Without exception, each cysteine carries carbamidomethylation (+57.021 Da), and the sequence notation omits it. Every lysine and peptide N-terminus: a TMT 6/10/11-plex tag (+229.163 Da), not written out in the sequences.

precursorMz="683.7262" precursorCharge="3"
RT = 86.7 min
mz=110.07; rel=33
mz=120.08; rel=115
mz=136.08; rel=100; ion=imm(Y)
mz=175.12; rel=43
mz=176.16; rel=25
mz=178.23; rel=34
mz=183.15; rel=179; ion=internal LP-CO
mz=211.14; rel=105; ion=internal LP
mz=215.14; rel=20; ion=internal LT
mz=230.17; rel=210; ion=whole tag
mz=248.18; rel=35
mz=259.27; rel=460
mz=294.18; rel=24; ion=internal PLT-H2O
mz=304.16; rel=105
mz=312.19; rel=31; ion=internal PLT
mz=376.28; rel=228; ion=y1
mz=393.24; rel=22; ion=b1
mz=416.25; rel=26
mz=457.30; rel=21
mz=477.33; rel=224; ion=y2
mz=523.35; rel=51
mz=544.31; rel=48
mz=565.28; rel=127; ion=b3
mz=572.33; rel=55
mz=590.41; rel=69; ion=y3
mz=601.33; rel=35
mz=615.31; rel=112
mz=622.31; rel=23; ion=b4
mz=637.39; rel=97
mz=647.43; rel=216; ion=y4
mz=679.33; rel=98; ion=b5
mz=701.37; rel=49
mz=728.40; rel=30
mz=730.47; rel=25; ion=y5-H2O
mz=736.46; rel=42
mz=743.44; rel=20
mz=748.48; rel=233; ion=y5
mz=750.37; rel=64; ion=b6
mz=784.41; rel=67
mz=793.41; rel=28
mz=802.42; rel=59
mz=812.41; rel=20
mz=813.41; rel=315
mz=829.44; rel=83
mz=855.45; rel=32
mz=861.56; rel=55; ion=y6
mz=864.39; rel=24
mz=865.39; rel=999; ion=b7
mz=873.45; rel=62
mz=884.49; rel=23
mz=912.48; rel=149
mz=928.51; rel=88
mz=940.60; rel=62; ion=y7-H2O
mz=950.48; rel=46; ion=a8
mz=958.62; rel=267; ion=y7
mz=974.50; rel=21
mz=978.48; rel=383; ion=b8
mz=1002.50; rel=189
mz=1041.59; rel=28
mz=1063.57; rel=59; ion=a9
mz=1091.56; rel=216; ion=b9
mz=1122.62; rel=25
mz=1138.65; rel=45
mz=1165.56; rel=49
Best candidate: YGDGGADLLPLTGLTK 99%
Mods: only the fixed ones | Chemical formula: C87[13C]8H155N19[15N]2O28 | Theoretical neutral mass: 2048.1560 Da | Precursor error: +0.4 ppm | Share of listed intensity explained: 60% | Source protein: NH(3)-dependent NAD(+) synthetase (nadE, P08164) | Measured neutral mass: 2048.157 Da | Order taken from the database: G2-D3

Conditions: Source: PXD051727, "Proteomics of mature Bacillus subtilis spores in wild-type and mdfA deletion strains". In terms of species, the sample is from Bacillus subtilis PY79. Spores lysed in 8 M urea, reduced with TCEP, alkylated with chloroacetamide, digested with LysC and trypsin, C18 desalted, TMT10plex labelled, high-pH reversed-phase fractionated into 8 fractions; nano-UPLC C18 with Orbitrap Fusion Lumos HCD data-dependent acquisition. Experimental condition: strain: PY79; material: mature spores; extract: high pH reversed-phase peptide fraction; fraction: 4. The protease used was trypsin.